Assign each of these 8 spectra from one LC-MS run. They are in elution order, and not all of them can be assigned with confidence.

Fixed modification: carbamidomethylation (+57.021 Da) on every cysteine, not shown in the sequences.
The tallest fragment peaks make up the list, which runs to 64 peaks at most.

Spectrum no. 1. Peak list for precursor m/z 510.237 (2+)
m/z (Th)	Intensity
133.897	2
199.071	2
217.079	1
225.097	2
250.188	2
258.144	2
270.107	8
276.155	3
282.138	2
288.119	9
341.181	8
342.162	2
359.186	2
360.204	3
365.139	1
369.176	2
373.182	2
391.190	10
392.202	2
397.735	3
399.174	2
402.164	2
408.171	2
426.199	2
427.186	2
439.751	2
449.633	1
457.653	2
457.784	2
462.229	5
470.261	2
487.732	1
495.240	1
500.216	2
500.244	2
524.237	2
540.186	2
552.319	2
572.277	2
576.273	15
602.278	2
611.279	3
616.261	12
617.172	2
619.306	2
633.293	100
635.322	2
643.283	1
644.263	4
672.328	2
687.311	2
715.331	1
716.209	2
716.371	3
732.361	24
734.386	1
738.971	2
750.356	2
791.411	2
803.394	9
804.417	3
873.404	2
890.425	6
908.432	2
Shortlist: {"ESARQDEGK": "probable, 90%", "ESARQDGEK": "unlikely, 5%"}
Two adjacent residues could be the other way round.
Intensity explained: 27%
Annotation under the best match: 199.071 [b2-18]; 217.079 [b2]; 270.107 [b3-18]; 288.119 [b3]; 427.186 [b4-17]; 572.277 [b5]; 576.273 [y5]; 687.311 [b6]; 715.331 [y6-17]; 732.361 [y6]; 803.394 [y7]; 873.404 [y8-17]; 890.425 [y8]

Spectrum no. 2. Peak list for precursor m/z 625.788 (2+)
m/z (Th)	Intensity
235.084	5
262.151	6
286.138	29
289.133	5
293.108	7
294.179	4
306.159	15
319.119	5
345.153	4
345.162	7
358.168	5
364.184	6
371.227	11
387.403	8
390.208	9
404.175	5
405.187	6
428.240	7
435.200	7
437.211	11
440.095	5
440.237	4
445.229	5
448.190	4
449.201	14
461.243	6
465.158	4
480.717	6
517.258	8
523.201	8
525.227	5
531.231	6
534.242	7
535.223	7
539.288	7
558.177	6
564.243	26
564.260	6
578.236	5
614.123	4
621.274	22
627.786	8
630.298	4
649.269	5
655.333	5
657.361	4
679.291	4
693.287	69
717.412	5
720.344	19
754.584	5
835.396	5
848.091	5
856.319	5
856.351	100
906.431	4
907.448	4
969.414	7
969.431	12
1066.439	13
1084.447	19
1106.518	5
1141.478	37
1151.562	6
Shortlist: {"ALCWVCAQSR": "confident, 99%"}
Intensity explained: 15%
Annotation: 262.151 [y2]; 345.162 [b3]; 390.208 [y3]; 461.243 [y4]; 525.227 [y8-17(2+)]; 531.231 [b4]; 621.274 [y5]; 630.298 [b5]; 720.344 [y6]; 906.431 [y7]; 1066.439 [y8]

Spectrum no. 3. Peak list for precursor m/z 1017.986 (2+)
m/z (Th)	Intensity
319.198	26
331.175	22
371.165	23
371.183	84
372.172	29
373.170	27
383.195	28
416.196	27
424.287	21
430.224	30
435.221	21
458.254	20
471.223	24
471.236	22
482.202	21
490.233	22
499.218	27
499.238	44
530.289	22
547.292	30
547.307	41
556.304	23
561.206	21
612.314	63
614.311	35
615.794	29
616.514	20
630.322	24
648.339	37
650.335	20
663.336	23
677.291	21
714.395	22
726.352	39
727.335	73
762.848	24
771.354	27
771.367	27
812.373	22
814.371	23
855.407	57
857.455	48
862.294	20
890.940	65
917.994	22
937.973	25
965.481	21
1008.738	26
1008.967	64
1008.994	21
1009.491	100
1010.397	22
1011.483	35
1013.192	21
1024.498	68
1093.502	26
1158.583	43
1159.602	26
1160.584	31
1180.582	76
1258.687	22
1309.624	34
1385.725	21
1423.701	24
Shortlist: {"CPIQLNEGVSFQDLDTAK": "probable, 90%"}
Intensity explained: 34%
Annotation: 319.198 [y3]; 373.170 [EGVS internal]; 471.236 [a4]; 482.202 [b4-17]; 499.238 [b4]; 530.289 [y5-17]; 547.307 [y5]; 612.314 [b5]; 726.352 [b6]; 855.407 [b7]; 937.973 [y17(2+)]; 1008.994 [precursor-18(2+)]; 1009.491 [precursor-17(2+)]; 1011.483 [b9]; 1024.498 [y9]; 1180.582 [y11]; 1309.624 [y12]

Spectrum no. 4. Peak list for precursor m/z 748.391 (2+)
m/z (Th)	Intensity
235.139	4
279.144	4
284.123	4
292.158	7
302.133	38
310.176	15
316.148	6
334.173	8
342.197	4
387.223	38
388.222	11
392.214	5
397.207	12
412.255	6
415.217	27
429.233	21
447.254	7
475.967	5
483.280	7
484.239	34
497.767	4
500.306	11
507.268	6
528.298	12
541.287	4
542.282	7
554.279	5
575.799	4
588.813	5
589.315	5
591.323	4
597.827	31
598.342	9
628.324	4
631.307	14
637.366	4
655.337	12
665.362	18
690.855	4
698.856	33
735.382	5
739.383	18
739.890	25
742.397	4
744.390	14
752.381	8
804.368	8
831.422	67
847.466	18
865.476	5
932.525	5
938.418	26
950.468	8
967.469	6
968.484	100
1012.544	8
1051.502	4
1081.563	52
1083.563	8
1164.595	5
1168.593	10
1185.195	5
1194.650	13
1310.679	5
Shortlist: {"VSDILHSIFSSYK": "confident, 99%"}
Intensity explained: 77%
Annotation: 284.123 [b3-18]; 302.133 [b3]; 310.176 [y2]; 316.148 [SDI internal]; 387.223 [a4]; 397.207 [y3]; 415.217 [b4]; 429.233 [SDIL internal]; 484.239 [y4]; 497.767 [b9-18(2+)]; 500.306 [a5]; 528.298 [b5]; 541.287 [y9(2+)]; 589.315 [y10-17(2+)]; 597.827 [y10(2+)]; 631.307 [y5]; 637.366 [a6]; 655.337 [y11(2+)]; 665.362 [b6]; 698.856 [y12(2+)]; 739.383 [precursor-18(2+)]; 739.890 [precursor-18(2+) M+1]; 744.390 [y6]; 831.422 [y7]; 847.466 [b8-18]; 865.476 [b8]; 950.468 [y8-18]; 968.484 [y8]; 1012.544 [b9]; 1081.563 [y9]; 1168.593 [b11-18]; 1194.650 [y10]

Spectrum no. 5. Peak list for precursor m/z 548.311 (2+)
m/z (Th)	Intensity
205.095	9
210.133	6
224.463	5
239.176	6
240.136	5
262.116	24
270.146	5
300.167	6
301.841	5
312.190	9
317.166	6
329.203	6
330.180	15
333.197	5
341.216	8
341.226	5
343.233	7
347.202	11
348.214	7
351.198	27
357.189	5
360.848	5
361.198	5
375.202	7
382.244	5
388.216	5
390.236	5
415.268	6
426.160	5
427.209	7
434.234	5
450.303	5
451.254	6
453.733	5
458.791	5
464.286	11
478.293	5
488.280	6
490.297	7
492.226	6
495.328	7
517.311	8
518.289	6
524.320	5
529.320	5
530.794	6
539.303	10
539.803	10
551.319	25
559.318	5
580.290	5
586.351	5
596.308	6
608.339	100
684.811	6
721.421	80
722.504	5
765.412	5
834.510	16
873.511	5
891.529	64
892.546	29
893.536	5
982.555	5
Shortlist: {"GFGLLGSIFGK": "confident, 99%"}
Intensity explained: 57%
Annotation: 205.095 [b2]; 262.116 [b3]; 341.216 [GLLG internal]; 351.198 [y3]; 357.189 [b4-18]; 375.202 [b4]; 464.286 [y4]; 488.280 [b5]; 539.303 [precursor-18(2+)]; 539.803 [precursor-17(2+)]; 551.319 [y5]; 608.339 [y6]; 721.421 [y7]; 834.510 [y8]; 873.511 [y9-18]; 891.529 [y9]

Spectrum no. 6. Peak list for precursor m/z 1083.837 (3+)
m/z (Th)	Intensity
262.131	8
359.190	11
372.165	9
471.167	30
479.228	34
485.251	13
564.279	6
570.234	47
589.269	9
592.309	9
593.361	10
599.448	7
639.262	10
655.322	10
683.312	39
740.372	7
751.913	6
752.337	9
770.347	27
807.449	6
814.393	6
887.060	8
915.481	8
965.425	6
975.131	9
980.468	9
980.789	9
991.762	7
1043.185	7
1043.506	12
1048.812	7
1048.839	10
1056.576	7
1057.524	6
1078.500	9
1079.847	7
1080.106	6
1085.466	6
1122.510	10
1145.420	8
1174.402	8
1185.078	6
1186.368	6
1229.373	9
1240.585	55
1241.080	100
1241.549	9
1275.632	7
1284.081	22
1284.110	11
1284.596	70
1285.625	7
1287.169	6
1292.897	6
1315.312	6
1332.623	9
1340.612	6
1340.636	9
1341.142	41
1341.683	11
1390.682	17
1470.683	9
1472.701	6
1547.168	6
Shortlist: {"FYCVLSPEASEDDLNRLDSVACDVLFSK": "possible, 60%"}
Annotation: 471.167 [b3]; 570.234 [b4]; 593.361 [y5]; 655.322 [a5]; 683.312 [b5]; 752.337 [b6-18]; 770.347 [b6]; 1240.585 [y11]; 1284.110 [y23(2+)]; 1340.636 [y24(2+)]

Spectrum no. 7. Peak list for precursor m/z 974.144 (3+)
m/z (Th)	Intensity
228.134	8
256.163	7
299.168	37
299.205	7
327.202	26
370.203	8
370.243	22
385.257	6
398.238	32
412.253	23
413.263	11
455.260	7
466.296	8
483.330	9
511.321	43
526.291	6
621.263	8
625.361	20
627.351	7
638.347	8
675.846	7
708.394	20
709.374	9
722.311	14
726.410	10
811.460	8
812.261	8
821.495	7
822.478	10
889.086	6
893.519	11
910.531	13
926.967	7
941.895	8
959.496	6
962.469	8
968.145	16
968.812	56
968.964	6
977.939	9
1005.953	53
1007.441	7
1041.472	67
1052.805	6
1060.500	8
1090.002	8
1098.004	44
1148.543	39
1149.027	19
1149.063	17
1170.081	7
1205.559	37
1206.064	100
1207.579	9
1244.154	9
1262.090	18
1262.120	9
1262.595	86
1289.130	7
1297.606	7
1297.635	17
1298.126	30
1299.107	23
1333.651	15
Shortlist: {"VGVAALNTLAGYIDWVSMSHITAENCK": "probable, 90%"}
Intensity explained: 56%
Annotation: 228.134 [LN internal]; 256.163 [b3]; 299.168 [ALN internal]; 299.205 [a4]; 327.202 [b4]; 370.243 [a5]; 398.238 [b5]; 483.330 [a6]; 511.321 [b6]; 621.263 [y5]; 625.361 [b7]; 708.394 [b8-18]; 722.311 [y6]; 726.410 [b8]; 822.478 [b9-17]; 910.531 [b10]; 968.145 [precursor-18(3+)]; 1005.953 [y17(2+)]; 1041.472 [y18(2+)]; 1098.004 [y19(2+)]; 1148.543 [y20(2+)]; 1205.559 [y21(2+)]; 1206.064 [y21(2+) M+1]; 1262.090 [y22(2+)]

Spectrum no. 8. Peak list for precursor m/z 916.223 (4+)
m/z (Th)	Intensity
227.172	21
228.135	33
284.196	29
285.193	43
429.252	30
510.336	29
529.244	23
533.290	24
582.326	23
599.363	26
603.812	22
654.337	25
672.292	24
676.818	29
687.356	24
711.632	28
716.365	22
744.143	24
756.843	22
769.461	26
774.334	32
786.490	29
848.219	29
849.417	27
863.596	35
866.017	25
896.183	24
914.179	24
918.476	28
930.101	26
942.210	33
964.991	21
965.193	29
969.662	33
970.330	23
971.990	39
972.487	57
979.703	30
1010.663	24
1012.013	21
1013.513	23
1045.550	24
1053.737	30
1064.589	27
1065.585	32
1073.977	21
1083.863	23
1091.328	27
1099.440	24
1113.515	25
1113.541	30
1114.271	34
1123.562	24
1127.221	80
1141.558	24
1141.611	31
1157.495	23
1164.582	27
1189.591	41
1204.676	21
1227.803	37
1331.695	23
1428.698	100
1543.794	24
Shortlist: {"VALMLQLLIHEDDDISSNIIGFCYDYLHILK": "probable, 90%"}
Intensity explained: 22%
Annotation: 284.196 [b3]; 510.336 [y4]; 603.812 [y9-18(2+)]; 769.461 [b7]; 786.490 [y6]; 971.990 [y16(2+)]; 972.487 [y16(2+) M+1]; 1064.589 [y8]; 1065.585 [y8 M+1]; 1164.582 [y29(3+)]; 1428.698 [y11]

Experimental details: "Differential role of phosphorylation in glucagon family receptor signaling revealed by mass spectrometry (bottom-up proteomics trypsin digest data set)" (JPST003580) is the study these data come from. Species of origin: Homo sapiens. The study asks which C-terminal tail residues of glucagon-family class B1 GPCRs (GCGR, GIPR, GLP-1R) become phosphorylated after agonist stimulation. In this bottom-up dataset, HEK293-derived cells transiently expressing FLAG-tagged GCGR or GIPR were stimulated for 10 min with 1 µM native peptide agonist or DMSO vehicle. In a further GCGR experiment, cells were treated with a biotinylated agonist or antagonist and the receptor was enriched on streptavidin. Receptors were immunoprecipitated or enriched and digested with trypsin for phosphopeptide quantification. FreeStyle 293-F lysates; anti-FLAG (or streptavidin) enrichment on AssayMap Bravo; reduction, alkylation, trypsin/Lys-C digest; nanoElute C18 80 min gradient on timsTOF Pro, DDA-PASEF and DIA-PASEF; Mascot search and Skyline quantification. Recorded for this sample: strain: FreeStyle 293-F; material: cells; treatment: glucagon (1-29); dose: 1 µM; time: 10 min. The digest was prepared with trypsin.